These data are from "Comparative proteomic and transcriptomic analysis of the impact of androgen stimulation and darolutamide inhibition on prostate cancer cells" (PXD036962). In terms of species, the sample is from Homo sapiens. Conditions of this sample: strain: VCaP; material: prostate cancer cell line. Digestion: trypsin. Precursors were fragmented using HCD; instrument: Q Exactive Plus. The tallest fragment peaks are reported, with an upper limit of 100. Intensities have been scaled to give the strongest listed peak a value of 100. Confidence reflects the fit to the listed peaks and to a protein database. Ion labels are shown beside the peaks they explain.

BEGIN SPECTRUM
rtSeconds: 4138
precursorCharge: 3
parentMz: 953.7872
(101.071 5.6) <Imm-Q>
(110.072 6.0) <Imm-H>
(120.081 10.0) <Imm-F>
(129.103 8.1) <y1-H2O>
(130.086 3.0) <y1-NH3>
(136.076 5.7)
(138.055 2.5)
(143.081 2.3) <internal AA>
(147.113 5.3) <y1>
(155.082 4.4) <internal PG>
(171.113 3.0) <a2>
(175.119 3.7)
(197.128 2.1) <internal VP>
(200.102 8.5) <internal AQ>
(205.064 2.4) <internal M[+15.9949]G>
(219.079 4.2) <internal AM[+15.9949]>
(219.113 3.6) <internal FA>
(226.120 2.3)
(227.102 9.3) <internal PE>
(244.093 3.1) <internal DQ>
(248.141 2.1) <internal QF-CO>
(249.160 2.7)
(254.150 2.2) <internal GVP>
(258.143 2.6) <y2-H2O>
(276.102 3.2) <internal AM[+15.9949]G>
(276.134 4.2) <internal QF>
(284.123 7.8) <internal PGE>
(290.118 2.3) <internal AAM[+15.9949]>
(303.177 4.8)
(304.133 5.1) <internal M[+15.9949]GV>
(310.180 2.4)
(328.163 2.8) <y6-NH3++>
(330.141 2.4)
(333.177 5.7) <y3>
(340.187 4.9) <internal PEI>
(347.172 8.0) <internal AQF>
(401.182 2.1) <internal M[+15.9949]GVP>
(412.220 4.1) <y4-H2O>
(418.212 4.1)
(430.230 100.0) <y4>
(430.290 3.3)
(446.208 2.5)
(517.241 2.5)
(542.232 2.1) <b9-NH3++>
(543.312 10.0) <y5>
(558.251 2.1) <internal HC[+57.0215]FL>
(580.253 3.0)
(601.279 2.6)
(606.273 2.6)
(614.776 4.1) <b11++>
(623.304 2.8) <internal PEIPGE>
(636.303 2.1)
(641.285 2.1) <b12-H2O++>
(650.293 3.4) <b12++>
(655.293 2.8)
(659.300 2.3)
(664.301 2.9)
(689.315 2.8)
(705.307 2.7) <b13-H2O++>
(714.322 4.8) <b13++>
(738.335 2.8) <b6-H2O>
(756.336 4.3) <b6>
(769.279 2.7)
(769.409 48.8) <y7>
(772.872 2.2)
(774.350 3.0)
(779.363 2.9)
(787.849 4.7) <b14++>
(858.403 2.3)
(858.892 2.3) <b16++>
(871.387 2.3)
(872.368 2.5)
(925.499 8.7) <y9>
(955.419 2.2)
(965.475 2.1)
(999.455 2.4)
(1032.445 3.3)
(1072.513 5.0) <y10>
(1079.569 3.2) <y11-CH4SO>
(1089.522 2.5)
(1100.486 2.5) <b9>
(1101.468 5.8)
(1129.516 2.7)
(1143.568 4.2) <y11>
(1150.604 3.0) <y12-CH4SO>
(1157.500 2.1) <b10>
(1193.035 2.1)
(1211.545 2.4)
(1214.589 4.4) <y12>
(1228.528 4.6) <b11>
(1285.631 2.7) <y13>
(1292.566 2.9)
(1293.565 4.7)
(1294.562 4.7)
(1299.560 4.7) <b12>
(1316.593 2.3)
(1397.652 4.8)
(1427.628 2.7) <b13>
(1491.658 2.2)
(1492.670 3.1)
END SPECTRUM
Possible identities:
- TPHC[+57.0215]FLTDQGAAQFAAAM[+15.9949]GVPEIPGEK - 99%
Cleavages seen: 16 of 26
From protein: Isoaspartyl peptidase/L-asparaginase (ASRGL1, Q7L266)
Species: Homo sapiens
Precursor neutral mass: 2858.340 Da
Order not shown by the fragments: T1-L6, T7-Q9, G19-V20, P21-E22, G25-E26